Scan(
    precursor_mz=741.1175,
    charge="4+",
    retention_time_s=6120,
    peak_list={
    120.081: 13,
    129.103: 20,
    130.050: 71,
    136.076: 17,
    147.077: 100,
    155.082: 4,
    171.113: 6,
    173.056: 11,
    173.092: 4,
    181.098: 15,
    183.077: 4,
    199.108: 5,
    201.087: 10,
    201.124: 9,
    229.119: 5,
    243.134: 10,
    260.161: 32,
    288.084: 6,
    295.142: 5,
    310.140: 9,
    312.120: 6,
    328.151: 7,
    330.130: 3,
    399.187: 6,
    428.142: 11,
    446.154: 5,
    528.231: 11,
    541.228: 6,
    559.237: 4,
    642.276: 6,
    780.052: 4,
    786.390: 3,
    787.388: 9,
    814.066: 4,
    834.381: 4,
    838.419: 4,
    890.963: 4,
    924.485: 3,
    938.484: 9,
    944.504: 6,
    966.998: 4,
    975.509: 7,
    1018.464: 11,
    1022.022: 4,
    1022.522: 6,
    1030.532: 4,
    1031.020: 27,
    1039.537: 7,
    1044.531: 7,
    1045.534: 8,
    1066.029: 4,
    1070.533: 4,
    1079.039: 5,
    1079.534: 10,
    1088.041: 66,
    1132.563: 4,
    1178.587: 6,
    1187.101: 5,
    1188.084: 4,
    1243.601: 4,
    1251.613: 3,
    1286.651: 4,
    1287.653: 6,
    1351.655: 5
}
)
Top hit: DGDGTITTKELGTVMRSLGQNPTEAELQ (very high, 99%)
Modified residues: none
Chemical formula: C122H205N35O48S
Error: +0.4 ppm
Protein: Calmodulin isoform X1 (LOC113505800, A0A7E5WVW2)
Organism: Trichoplusia ni
Assignments:
147.077 → y1
130.050 → y1-NH3
1088.041 → b21++
260.161 → y2
1031.020 → b20++
181.098 → internal PT-H2O
173.056 → b2
428.142 → b5-H2O
528.231 → internal PTEAE
1018.464 → b10
201.087 → internal EA
243.134 → y2-NH3
1079.534 → b21-NH3++
310.140 → internal PTE-H2O
201.124 → internal TV
787.388 → y7
938.484 → b18++
328.151 → internal PTE
171.113 → internal LG
541.228 → b6-H2O
1022.522 → b20-H2O++ isotope
399.187 → internal PTEA
642.276 → b7-H2O
1178.587 → b23-NH3++
312.120 → internal EAE-H2O
288.084 → b3
1079.039 → b21-H2O++
199.108 → internal PT
1187.101 → b23++
1351.655 → b26++
446.154 → b5
559.237 → b6
838.419 → b16++
1022.022 → b20-H2O++
173.092 → internal EA-CO
183.077 → internal EA-H2O
966.998 → b19++
1251.613 → b24++
330.130 → internal EAE

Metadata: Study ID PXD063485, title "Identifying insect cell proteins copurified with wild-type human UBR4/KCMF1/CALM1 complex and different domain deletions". Species: Trichoplusia ni. Experimental condition: strain: High Five cells; material: purified recombinant human UBR4/KCMF1/CALM1 complex with copurified insect proteins; extract: HisTrap affinity and size-exclusion purification. The digest was prepared with Asp-N. Fragmentation: HCD; instrument: Orbitrap Exploris 480.